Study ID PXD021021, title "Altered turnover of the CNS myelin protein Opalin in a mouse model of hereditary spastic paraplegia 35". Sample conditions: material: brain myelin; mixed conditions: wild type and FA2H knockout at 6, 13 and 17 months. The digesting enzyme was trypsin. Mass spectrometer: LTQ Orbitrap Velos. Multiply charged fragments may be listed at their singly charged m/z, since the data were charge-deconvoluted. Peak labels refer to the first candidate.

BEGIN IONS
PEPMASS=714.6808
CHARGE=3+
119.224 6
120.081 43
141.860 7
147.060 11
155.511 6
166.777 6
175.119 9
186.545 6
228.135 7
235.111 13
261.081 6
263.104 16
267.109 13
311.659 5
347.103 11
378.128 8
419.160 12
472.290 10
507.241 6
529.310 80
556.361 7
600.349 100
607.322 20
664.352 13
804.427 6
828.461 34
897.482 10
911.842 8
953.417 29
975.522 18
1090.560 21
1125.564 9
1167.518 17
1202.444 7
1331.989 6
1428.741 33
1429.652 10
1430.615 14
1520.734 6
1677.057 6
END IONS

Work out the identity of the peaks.
175.119 y1 +R, 472.290 y4 +PSI, 529.310 y5 +G, 600.349 y6 +A, 828.461 y8 +DI, 975.522 y9 +F, 1090.560 y10 +D, 267.109 b2 +EH, 607.322 b5 +INL, 953.417 b8 +GC[Propionamide]D, 1167.518 b10 +VD, 228.135 y4-NH3++, 263.104 int DF, 347.103 int GC[Propionamide]D, 378.128 int DFD, 120.081 imm F

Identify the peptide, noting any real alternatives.
EHINLGC[Propionamide]DVDFDIAGPSIR, 99%

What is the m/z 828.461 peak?
m/z 828.461 represents y8, namely the last 8 residues (DIAGPSIR), charge 1+.

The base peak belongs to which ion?
m/z 600.349 is identified as y6, representing the last 6 residues (AGPSIR), charge 1+.

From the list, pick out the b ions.
b2, b5, b8 and b10.

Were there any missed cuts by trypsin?
Zero missed sites.